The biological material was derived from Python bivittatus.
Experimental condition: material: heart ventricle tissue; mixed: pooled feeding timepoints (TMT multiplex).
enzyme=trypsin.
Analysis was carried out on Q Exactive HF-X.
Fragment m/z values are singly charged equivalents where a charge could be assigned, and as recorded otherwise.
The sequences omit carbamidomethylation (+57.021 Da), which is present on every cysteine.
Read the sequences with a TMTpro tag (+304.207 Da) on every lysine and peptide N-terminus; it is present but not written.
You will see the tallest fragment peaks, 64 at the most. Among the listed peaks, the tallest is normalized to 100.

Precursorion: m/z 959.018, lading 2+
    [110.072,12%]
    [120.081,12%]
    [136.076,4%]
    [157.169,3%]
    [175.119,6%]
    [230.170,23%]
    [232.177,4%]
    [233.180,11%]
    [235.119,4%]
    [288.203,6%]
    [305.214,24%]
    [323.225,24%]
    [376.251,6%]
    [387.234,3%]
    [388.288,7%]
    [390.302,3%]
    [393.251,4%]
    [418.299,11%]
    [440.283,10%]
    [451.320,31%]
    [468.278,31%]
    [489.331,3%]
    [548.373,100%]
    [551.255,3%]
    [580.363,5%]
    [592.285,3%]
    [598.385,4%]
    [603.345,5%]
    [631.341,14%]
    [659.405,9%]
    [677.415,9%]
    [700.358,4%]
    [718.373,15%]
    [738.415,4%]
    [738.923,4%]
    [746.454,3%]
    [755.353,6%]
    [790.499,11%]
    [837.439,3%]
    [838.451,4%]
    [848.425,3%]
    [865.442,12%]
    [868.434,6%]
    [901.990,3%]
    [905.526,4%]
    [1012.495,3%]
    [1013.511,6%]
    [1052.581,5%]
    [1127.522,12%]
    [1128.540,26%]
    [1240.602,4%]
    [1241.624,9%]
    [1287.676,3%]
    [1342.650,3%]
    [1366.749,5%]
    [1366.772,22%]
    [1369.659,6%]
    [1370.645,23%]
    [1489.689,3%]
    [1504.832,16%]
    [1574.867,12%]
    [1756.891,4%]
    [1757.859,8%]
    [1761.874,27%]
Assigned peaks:
548.373  y2
468.278  b1
451.320  y1
305.214  tag ion
718.373  b3
631.341  b2
120.081  imm F
865.442  b4
790.499  y4
440.283  a1
677.415  y3
659.405  y3-18
1369.659  b8
603.345  a2
136.076  imm Y
700.358  b3-18
905.526  y5
Candidate peptides:
#1 YYSFFDLEPK (prob. 99%)
Molecular formula: C81[13C]14H135N13[15N]4O24
Calculated mass: 1916.0217 Da
Explained intensity: 45%
Backbone bonds with an ion: 9 of 9
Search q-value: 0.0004
Species: Python bivittatus
Precursor neutral mass: 1916.021 Da